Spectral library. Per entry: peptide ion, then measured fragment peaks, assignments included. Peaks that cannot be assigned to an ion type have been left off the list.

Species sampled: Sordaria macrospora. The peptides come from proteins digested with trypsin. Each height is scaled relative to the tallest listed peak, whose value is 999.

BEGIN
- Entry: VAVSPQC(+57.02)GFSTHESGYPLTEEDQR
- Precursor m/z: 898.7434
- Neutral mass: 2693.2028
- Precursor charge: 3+
987.48 : 999 "y8+"
303.18 : 527 "y2+"
1294.59 : 255 "y11+"
777.34 : 224 "y6+"
270.18 : 147 "b3+"
2223.92 : 133 "y19-NH3+"
258.15 : 112 "int AVS"
357.21 : 109 "b4+"
676.28 : 100 "y5+"
1207.56 : 97 "y10+"
1423.61 : 82 "y12+"
890.42 : 70 "y7+"
547.24 : 53 "y4+"
1150.53 : 42 "y9+"
494.24 : 25 "y8++"
1169.51 : 24 "y20++"
240.13 : 23 "int AVS-H2O"
339.20 : 23 "b4-H2O+"
760.31 : 23 "y6-NH3+"
312.19 : 22 "int PLT"
313.15 : 20 "int SPQ"
386.15 : 19 "int PQC(+57.02)"
295.14 : 19 "int SPQ-H2O"
418.20 : 18 "y3+"
1048.45 : 18 "y18-NH3++"
590.24 : 17 "int PQC(+57.02)GF"
329.22 : 14 "a4+"
473.18 : 11 "int SPQC(+57.02)"
END
Estimated confidence: near certain